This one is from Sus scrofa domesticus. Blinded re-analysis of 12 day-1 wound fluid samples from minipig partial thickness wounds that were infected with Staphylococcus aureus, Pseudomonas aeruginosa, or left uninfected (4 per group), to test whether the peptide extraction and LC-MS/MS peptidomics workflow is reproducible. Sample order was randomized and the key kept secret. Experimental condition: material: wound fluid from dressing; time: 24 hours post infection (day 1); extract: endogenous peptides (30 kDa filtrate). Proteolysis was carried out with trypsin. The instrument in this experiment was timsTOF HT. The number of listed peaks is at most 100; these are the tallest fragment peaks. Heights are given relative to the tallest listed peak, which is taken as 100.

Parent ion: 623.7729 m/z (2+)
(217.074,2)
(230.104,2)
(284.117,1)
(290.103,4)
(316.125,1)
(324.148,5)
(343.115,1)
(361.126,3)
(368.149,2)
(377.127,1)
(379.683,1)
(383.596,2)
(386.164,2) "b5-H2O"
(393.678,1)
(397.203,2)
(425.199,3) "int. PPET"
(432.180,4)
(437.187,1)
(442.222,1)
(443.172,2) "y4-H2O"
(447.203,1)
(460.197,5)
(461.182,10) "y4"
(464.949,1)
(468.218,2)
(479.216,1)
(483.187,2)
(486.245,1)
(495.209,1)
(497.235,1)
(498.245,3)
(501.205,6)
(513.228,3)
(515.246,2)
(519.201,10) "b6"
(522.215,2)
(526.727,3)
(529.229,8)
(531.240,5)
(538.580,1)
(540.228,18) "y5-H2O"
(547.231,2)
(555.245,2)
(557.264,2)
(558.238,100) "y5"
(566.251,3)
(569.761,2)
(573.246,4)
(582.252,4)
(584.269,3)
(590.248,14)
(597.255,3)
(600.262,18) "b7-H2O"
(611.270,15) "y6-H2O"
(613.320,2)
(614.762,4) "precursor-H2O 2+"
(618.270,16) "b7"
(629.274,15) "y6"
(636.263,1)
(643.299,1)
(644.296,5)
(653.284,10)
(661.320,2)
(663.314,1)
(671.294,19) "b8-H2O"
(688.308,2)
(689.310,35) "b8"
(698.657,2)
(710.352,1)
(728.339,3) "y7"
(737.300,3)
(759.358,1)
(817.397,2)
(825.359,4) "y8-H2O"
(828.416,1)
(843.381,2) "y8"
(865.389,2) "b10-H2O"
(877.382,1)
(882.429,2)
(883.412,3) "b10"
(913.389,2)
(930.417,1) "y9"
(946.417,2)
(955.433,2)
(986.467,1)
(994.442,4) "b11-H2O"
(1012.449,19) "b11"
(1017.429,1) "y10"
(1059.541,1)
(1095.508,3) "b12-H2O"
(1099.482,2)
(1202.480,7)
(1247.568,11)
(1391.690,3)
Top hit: SAASSDVAPPETD
Reliability: high, 99%
PTMs: none; Calculated mass: 1245.5361 Da; Precursor error: -3.9 ppm; Explained intensity: 61%; Backbone bonds with an ion: 9 of 12; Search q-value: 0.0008; Observed mass: 1245.531 Da; Termini: one end was not made by the enzyme